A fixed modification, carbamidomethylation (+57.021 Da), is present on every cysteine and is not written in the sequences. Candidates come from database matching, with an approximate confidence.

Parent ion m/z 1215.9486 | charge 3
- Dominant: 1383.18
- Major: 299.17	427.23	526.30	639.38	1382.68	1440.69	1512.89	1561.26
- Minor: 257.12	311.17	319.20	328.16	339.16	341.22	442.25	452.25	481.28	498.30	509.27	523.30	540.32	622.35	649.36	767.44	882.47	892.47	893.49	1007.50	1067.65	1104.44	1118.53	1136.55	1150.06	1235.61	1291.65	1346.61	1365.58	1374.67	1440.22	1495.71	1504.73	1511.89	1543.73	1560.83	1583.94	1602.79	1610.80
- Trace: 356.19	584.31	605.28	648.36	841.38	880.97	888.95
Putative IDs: {"VAQQVLQDPSFNDVVDDDKALIVEDIMSELATK": "fairly high, 90%"}
Mods: none; Calculated monoisotopic mass: 3644.8131 Da; Backbone bonds with an ion: 12 of 32; Source protein: TNFR-Cys domain-containing protein (TRIADDRAFT_51343, B3RIJ8); Measured neutral mass: 3644.824 Da
What each peak is: y3 = 319.20 | y6 = 648.36 | y8 = 892.47 | y9 = 1007.50 | y10 = 1136.55 | y11 = 1235.61 | y25²⁺ = 1382.68 | b3 = 299.17 | b4 = 427.23 | b5 = 526.30 | b6 = 639.38 | b7 = 767.44 | b8 = 882.47 | y10-H2O = 1118.53 | y27-NH3²⁺ = 1495.71 | b5-NH3 = 509.27 | b6-NH3 = 622.35 | a5 = 498.30 | internal-AQQ = 328.16 | internal-QVL = 341.22 | internal-QQV = 356.19

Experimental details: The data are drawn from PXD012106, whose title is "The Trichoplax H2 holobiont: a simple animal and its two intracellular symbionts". This sample is of Trichoplax sp. H2 origin. Experimental condition: material: whole animals. The digestion used trypsin. Data were collected with HCD fragmentation on Q Exactive.